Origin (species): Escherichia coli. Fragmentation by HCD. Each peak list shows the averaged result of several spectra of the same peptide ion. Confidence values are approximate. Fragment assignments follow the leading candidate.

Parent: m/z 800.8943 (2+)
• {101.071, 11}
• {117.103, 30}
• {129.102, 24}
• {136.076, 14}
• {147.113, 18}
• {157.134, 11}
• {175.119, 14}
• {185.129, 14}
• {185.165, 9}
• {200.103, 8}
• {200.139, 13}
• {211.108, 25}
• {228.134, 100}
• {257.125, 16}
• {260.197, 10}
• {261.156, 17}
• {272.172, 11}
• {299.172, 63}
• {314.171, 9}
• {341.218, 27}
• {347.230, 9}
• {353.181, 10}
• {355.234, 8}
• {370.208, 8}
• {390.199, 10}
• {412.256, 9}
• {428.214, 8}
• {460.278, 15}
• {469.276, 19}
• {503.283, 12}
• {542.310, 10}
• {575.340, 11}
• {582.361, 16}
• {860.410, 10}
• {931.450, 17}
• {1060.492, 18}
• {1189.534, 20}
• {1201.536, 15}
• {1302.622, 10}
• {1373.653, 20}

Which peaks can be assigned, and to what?
101.071: Q immonium | 129.102: y1-H2O | 147.113: y1 | 157.134: internal AL-CO | 185.129: internal AL | 200.103: internal QA | 200.139: a2 | 211.108: b2-NH3 | 228.134: b2 | 261.156: y2 | 299.172: b3 | 314.171: internal ALE | 390.199: y3 | 412.256: b4 | 503.283: y4 | 860.410: y7 | 931.450: y8 | 1060.492: y9 | 1189.534: y10 | 1302.622: y11 | 1373.653: y12

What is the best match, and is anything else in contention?
VQALEEANND[Methyl]LENK [confident]

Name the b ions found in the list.
b2, b3 and b4.

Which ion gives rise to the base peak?
Ion b2 is the peak at m/z 228.134: the first 2 residues (VQ), charge 1+.

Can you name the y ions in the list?
y1, y2, y3, y4, y7, y8, y9, y10, y11 and y12.

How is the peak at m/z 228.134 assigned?
Peak at m/z 228.134, assigned b2: the first 2 residues (VQ), charge 1+.